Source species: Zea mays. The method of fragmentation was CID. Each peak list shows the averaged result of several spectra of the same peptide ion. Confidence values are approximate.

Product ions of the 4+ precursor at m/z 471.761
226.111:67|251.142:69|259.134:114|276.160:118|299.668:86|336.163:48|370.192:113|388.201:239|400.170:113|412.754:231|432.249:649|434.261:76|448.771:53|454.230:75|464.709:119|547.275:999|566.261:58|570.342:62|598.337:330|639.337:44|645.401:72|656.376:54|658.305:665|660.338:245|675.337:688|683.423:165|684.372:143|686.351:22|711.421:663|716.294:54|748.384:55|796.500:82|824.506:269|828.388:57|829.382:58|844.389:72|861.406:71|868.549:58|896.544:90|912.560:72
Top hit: LHHPILLAQWQDGVTR
Probability correct: 0.99
Modified residues: none | Chemical formula: C86H134N26O22 | Calculated mass: 1883.0166 Da | Intensity explained: 79%
Annotation: 251.142 (b2+); 259.134 (y2-NH3+); 276.160 (y2+); 299.668 (b5++); 370.192 (b3-H2O+); 388.201 (b3+); 400.170 (int QDGV); 412.754 (b7++); 432.249 (y4+); 547.275 (y5+); 570.342 (a5+); 598.337 (b5+); 658.305 (y6-NH3+); 675.337 (y6+); 683.423 (a6+); 711.421 (b6+); 796.500 (a7+); 824.506 (b7+); 844.389 (y7-NH3+); 861.406 (y7+)